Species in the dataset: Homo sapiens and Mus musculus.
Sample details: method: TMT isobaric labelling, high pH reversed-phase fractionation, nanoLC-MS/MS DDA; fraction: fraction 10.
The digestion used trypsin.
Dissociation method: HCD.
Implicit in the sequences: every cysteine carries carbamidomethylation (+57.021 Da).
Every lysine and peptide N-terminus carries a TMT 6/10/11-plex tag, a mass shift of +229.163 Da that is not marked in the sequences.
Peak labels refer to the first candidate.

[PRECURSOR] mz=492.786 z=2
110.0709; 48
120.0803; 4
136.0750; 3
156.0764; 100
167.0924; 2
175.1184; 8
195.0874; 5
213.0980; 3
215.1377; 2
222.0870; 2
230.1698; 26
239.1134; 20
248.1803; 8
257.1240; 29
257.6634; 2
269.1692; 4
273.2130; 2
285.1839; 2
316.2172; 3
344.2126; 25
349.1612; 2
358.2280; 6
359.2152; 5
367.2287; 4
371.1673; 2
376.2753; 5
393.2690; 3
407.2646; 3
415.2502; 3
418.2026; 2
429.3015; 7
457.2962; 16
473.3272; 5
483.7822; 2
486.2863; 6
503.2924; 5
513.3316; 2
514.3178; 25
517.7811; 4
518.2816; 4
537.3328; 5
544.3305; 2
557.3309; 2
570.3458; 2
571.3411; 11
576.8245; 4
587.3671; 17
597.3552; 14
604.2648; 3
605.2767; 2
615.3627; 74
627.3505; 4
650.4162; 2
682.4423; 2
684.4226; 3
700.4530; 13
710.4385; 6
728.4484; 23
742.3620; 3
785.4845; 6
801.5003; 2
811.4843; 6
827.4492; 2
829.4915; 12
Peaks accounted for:
ion	m/z
y1	156.0764
y2	257.1240
b1	344.2126
b2	457.2962
b3	514.3178
b4	615.3627
b5	728.4484
b6	829.4915
y2-H2O	239.1134
b4-H2O	597.3552
b5-H2O	710.4385
b6-H2O	811.4843
a1	316.2172
a2	429.3015
a4	587.3671
a5	700.4530
a6	801.5003
parent-H2O++	483.7822
internal TI	215.1377
immonium H	110.0709
cleaved tag	230.1698
Top candidate: NIGTITH (0.98)
Formula: C40[13C]4H74N11[15N]O13
Monoisotopic mass: 983.5603 Da
Backbone bonds with an ion: 6 of 6
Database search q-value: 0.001
Protein: Laminin subunit alpha-1 (Lama1, P19137)
Species: Mus musculus
Order not shown by the fragments: none